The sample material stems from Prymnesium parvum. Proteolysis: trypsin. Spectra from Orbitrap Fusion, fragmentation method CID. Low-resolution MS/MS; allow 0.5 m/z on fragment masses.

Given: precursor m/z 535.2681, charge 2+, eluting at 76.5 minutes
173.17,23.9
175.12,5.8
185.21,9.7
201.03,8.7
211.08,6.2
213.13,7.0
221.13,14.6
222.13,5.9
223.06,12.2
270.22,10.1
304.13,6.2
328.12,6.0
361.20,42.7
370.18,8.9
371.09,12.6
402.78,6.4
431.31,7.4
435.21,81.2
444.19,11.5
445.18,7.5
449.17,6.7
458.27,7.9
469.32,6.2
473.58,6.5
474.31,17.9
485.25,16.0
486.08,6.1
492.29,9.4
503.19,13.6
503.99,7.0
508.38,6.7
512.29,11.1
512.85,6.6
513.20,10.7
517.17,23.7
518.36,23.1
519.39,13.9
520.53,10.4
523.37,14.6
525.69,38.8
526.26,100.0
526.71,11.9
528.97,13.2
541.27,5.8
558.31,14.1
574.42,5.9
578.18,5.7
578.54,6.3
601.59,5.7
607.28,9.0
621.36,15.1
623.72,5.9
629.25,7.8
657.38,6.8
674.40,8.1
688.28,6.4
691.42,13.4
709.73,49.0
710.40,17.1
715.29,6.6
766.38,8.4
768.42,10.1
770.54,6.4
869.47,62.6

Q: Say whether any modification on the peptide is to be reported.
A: Yes, specifically oxidation on M4.

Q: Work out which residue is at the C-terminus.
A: Arginine, R.

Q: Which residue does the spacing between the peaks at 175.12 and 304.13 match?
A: A difference of 129.01 is observed; it matches glutamate (E), residue mass 129.04.

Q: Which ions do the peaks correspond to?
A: 173.17 (a2), 175.12 (y1), 201.03 (b2), 304.13 (y2), 361.20 (y3), 431.31 (b4-H2O), 435.21 (y7++), 449.17 (b4), 474.31 (y4), 526.26 (precursor-H2O++), 621.36 (y5), 691.42 (b6-H2O), 766.38 (b7), 768.42 (y6), 869.47 (y7)

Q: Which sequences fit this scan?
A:
- SITM[Oxidation]FLGER: 99%